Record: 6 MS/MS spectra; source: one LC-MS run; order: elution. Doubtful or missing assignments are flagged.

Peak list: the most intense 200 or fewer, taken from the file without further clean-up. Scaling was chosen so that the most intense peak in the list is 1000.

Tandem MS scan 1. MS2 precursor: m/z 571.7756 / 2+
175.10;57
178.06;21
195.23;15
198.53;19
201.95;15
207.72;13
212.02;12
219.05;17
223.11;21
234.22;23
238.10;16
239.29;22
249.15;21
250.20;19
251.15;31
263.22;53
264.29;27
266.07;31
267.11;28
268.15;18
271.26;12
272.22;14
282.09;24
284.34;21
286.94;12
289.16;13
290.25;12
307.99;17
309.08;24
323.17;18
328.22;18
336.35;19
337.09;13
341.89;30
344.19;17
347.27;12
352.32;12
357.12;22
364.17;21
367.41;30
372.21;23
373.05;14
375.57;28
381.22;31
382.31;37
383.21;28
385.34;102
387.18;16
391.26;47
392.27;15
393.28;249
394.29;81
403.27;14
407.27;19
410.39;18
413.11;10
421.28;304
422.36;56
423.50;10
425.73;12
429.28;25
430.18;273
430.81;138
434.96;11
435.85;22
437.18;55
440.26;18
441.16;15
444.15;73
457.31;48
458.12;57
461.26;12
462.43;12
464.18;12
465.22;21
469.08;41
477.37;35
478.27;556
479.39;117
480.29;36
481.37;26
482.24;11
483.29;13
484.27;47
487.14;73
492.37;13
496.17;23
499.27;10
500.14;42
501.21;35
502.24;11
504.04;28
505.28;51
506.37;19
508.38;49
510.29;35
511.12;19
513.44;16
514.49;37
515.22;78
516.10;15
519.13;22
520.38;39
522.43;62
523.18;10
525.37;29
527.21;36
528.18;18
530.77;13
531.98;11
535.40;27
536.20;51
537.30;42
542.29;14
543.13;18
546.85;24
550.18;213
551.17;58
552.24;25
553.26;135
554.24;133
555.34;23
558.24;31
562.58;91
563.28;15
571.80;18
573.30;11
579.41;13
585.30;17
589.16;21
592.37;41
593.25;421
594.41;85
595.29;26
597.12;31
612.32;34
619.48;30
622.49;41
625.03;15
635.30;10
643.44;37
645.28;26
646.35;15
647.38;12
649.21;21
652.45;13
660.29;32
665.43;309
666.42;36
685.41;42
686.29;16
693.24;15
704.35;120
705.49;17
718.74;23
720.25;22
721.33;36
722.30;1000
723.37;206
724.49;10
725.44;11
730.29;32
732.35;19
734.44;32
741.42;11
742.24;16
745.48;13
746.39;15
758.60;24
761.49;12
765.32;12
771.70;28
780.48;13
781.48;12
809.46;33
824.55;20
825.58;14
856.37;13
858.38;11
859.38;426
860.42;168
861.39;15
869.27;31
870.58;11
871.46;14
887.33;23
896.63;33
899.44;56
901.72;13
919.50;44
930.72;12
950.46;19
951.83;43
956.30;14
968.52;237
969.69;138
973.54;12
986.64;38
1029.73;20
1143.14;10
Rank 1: LGIHEDSTN(deam)R (confidence 98%)
PTMs: deamidation on N9
Theoretical neutral mass: 1141.5364 Da
Measured neutral mass: 1141.537 Da
Ion assignments:
- 175.10: y1
- 391.26: y3
- 392.27: y3 isotope
- 393.28: a4
- 421.28: b4
- 422.36: b4 isotope
- 430.18: y7++
- 478.27: y4
- 479.39: y4 isotope
- 550.18: b5
- 551.17: b5 isotope
- 562.58: parent-H2O++
- 593.25: y5
- 594.41: y5 isotope
- 665.43: b6
- 666.42: b6 isotope
- 704.35: y6-H2O
- 705.49: y6-H2O isotope
- 722.30: y6
- 723.37: y6 isotope
- 734.44: b7-H2O
- 859.38: y7
- 860.42: y7 isotope
- 968.52: b9
- 969.69: b9 isotope

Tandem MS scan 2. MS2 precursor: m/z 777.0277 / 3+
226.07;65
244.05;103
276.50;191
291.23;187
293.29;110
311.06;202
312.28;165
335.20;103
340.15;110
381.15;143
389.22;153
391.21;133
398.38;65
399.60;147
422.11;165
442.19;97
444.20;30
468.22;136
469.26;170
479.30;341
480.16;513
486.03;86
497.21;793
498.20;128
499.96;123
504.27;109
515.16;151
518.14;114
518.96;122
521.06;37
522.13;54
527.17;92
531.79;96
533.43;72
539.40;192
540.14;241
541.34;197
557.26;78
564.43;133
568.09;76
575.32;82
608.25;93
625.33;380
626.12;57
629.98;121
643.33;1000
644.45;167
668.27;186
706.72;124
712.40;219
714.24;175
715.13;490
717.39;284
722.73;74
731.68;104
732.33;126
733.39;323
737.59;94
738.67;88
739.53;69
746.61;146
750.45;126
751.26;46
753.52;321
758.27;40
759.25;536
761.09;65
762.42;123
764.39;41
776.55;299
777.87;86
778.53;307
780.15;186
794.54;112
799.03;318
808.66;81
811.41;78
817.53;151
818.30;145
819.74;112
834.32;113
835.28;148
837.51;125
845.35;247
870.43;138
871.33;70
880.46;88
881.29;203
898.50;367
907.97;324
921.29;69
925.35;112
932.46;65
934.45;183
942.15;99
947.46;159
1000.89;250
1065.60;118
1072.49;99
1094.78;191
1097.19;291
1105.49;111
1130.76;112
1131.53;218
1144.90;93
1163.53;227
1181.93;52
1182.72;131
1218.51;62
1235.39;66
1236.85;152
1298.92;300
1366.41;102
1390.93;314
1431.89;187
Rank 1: EQASVQPGTPVSW(ox)ENNAENQK (confidence 40%)
Measured neutral mass: 2328.061 Da
Ion assignments:
- 311.06: b3-H2O
- 389.22: y3
- 497.21: b5-H2O
- 498.20: b5-H2O isotope
- 515.16: b5
- 518.14: y4
- 625.33: b6-H2O
- 643.33: b6
- 644.45: b6 isotope
- 817.53: y7
- 880.46: b9-H2O
- 898.50: b9
- 907.97: y16++
- 1000.89: y18++
- 1218.51: y10-NH3
- 1235.39: y10

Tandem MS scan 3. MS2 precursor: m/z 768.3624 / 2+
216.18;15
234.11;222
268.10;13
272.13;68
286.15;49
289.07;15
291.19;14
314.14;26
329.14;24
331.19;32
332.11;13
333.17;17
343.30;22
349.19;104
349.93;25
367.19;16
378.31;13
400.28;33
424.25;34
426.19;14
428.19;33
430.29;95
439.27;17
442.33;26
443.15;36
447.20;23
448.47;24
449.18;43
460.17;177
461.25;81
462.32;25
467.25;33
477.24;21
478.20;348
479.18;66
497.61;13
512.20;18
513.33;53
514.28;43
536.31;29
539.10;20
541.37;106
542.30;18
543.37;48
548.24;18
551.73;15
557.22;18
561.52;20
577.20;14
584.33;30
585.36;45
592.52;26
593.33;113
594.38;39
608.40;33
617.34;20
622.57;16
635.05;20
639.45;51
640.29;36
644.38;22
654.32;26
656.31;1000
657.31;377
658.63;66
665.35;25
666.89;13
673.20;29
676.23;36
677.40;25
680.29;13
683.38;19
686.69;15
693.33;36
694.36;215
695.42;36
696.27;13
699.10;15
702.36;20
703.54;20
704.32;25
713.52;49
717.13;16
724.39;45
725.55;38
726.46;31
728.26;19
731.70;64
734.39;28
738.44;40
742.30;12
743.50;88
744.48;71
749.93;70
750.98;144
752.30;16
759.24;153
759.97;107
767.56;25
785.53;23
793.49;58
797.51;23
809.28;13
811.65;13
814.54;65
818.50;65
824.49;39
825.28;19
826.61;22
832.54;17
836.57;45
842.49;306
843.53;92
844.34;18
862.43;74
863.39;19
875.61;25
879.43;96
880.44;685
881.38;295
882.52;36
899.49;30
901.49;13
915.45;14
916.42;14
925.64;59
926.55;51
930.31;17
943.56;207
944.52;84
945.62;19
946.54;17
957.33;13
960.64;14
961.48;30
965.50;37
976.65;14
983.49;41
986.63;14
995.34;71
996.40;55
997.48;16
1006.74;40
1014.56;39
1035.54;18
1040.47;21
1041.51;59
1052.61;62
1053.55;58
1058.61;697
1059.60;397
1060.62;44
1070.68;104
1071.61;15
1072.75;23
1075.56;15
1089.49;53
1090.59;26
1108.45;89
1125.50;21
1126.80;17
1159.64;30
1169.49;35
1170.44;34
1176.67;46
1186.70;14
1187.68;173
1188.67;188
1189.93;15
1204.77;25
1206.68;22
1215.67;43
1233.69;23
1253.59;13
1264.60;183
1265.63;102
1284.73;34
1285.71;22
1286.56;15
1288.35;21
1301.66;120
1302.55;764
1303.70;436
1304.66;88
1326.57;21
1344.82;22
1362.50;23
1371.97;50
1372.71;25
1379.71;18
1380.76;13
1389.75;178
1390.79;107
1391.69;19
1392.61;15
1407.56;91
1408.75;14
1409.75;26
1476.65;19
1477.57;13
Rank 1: RDGVLDSVTDQ(deam)DSK (confidence 99%)
PTMs: deamidation on Q11
Theoretical neutral mass: 1534.7111 Da
Measured neutral mass: 1534.710 Da
Ion assignments:
- 234.11: y2
- 272.13: b2
- 329.14: b3
- 331.19: y3-H2O
- 349.19: y3
- 400.28: a4
- 428.19: b4
- 460.17: y4-H2O
- 478.20: y4
- 479.18: y4 isotope
- 513.33: a5
- 541.37: b5
- 542.30: b5 isotope
- 593.33: y5
- 594.38: y5 isotope
- 639.45: b6-NH3
- 656.31: b6
- 657.31: b6 isotope
- 694.36: y6
- 695.42: y6 isotope
- 743.50: b7
- 759.24: parent-H2O++
- 793.49: y7
- 814.54: a8
- 824.49: b8-H2O
- 842.49: b8
- 843.53: b8 isotope
- 862.43: y8-H2O
- 880.44: y8
- 881.38: y8 isotope
- 943.56: b9
- 944.52: b9 isotope
- 1040.47: b10-H2O
- 1041.51: b10-NH3
- 1058.61: b10
- 1059.60: b10 isotope
- 1108.45: y10
- 1159.64: a11
- 1187.68: b11
- 1264.60: y12
- 1265.63: y12 isotope
- 1302.55: b12
- 1303.70: b12 isotope
- 1372.71: b13-NH3
- 1389.75: b13
- 1390.79: b13 isotope

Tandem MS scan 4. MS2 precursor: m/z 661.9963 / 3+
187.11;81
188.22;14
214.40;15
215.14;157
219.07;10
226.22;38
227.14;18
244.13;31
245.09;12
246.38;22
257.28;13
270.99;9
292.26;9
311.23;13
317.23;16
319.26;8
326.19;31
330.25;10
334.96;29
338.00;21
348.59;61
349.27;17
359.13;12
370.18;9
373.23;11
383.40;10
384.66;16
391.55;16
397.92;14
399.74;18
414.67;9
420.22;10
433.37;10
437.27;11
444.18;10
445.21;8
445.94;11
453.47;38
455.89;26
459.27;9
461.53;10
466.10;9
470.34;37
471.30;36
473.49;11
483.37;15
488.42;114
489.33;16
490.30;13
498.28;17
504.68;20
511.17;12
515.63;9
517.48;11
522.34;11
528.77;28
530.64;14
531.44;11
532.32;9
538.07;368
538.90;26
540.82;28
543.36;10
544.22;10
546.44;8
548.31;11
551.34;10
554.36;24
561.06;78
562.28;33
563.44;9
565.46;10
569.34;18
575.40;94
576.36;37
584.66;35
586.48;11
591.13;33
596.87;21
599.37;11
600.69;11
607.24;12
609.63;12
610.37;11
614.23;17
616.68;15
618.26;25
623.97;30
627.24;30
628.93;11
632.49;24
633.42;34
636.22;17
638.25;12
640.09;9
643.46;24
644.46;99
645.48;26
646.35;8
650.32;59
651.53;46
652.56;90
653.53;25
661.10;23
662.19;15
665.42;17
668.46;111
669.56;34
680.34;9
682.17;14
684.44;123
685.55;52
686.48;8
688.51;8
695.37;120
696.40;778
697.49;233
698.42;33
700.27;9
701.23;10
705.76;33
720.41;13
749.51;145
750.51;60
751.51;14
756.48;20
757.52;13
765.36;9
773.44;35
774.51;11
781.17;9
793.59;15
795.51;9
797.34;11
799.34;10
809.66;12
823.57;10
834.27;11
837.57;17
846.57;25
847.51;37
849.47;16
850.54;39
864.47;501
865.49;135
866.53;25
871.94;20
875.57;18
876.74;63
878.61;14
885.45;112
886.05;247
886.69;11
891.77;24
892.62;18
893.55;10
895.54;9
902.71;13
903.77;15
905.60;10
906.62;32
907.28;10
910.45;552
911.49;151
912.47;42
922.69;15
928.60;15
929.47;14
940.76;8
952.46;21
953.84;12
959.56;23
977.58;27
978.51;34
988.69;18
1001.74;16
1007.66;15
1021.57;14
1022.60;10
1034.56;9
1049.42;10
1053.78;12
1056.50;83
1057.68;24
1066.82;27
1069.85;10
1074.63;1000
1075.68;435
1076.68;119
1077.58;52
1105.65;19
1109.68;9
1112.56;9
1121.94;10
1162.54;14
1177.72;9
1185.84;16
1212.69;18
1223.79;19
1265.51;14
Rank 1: DVPKPM(ox)PQ(deam)PIDSSSPFPK (confidence 80%); DVPKPMP(ox)Q(deam)PIDSSSPFPK (confidence 10%)
These differ only in where the modification sits.
Measured neutral mass: 1982.967 Da
Ion assignments for the first candidate:
- 187.11: a2
- 215.14: b2
- 226.22: y2-H2O
- 470.34: y4-H2O
- 488.42: y4
- 489.33: y4 isotope
- 538.07: y10++
- 561.06: b10++
- 575.40: y5
- 576.36: y5 isotope
- 644.46: y6-H2O
- 684.44: b6
- 685.55: b6 isotope
- 696.40: b13-H2O++
- 749.51: y7
- 750.51: y7 isotope
- 864.47: y8
- 865.49: y8 isotope
- 885.45: y16++
- 910.45: b8
- 911.49: b8 isotope
- 959.56: y9-H2O
- 977.58: y9
- 1074.63: y10
- 1075.68: y10 isotope

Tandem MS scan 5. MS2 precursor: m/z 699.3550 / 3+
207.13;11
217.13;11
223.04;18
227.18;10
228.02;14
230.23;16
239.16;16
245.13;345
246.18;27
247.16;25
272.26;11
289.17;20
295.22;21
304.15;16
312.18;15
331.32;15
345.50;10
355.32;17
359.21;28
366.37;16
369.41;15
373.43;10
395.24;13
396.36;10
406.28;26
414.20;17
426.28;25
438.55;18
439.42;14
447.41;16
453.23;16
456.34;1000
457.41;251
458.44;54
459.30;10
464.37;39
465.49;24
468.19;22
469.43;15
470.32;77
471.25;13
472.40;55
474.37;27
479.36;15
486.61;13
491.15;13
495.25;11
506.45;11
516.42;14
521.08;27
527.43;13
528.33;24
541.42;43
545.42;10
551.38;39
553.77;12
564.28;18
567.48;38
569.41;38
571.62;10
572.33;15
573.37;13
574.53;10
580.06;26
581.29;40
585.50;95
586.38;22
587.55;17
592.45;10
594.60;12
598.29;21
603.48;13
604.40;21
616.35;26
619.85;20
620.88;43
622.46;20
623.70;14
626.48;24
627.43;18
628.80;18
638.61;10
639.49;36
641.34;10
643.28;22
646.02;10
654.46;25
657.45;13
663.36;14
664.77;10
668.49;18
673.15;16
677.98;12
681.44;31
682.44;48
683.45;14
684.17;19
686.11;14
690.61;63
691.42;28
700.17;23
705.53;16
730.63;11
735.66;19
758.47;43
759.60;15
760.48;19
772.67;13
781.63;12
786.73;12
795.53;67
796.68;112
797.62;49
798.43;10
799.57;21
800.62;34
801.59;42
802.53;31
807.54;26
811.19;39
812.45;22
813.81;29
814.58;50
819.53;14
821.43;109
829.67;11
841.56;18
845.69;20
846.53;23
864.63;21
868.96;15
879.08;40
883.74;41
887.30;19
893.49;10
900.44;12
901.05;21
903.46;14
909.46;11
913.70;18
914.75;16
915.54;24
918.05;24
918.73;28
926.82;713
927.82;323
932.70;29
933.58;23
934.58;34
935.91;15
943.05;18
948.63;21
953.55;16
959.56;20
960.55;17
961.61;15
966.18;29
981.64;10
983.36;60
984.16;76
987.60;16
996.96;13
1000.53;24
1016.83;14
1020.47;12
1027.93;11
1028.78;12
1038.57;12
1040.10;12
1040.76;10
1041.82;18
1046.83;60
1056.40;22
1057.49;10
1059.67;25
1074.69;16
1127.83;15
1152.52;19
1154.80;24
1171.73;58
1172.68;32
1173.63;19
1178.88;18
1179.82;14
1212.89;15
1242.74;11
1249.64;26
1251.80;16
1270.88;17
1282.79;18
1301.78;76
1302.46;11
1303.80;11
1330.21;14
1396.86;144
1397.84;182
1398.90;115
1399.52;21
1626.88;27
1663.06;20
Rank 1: PM(ox)PQPIDSSSPFPKDPALR (confidence 95%)
PTMs: oxidation on M2
Theoretical neutral mass: 2095.0408 Da
Measured neutral mass: 2095.043 Da
Ion assignments:
- 245.13: b2
- 359.21: y3
- 456.34: y4
- 457.41: y4 isotope
- 470.32: b4
- 471.25: b4 isotope
- 521.08: y9++
- 567.48: b5
- 795.53: b7
- 796.68: y7
- 797.62: y7 isotope
- 926.82: y17++
- 1301.78: y12
- 1397.84: b13
- 1398.90: b13 isotope
- 1626.88: y15

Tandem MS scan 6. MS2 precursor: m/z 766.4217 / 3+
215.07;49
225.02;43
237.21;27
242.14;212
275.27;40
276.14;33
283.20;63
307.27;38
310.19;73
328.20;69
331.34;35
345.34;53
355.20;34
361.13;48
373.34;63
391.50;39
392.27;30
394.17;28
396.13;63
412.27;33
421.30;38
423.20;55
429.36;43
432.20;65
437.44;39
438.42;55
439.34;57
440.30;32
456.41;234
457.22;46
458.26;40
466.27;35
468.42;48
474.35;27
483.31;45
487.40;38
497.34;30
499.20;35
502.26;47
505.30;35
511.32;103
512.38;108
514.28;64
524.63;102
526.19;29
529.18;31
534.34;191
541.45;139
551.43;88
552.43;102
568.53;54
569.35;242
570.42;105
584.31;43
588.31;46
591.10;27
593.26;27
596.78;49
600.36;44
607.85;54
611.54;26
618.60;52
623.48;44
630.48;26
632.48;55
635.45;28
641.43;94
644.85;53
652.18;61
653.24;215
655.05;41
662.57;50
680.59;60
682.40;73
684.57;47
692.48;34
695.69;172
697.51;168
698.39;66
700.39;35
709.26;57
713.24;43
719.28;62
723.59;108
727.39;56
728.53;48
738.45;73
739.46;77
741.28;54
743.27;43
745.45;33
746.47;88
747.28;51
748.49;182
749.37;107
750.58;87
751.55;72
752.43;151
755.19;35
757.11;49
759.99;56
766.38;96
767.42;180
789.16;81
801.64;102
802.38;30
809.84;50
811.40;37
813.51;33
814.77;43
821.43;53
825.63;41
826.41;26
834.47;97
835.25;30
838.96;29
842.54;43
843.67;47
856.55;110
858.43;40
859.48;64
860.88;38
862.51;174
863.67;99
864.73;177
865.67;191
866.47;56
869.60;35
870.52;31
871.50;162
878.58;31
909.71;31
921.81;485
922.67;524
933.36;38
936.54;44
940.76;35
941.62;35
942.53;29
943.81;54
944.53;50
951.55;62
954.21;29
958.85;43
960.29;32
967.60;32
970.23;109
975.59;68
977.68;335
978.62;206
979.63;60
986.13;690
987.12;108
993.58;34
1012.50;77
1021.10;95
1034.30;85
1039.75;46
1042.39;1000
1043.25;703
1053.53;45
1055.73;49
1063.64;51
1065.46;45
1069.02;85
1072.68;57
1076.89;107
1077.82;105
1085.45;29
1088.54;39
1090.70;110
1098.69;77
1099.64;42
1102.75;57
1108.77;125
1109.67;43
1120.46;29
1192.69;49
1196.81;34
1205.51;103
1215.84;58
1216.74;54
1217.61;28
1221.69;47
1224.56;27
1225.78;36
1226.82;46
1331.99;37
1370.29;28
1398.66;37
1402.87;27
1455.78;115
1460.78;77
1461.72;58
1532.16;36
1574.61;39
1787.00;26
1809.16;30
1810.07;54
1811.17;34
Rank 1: TILQIQYVLQNLTQEHVQ(deam)K (confidence 60%); TILQIQYVLQNLTQ(deam)EHVQK (confidence 15%); TILQIQYVLQ(deam)NLTQEHVQK (confidence 10%); TILQIQYVLQN(deam)LTQEHVQK (confidence 5%)
These differ only in where the modification sits.
Measured neutral mass: 2296.243 Da
Ion assignments for the first candidate:
- 328.20: b3
- 456.41: b4
- 457.22: b4 isotope
- 512.38: y4
- 541.45: a5
- 551.43: b5-H2O
- 552.43: b5-NH3
- 569.35: b5
- 570.42: b5 isotope
- 641.43: y5
- 697.51: b6
- 698.39: b6 isotope
- 752.43: y6-NH3
- 921.81: y15++
- 1042.39: y17++
- 1072.68: b9
- 1225.78: y10

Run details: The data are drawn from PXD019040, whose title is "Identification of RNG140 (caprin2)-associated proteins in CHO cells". The sample was sourced from Rattus norvegicus. Anti-GFP agarose immunoprecipitation from cell lysates, PBS washes, SDS-PAGE with Coomassie staining, excision of gel slices, in-gel trypsin digestion, LC-MS/MS on an LTQ Orbitrap Elite. Sample details: strain: CHO; material: cells; genotype: stable expression of RNG140-GFP; treatment: anti-GFP immunoprecipitation; extract: immunoprecipitate, in-gel trypsin digest. The digest was prepared with trypsin. Instrument of acquisition: LTQ Orbitrap Elite. Fragments were measured at unit resolution, so match them within 0.5 m/z.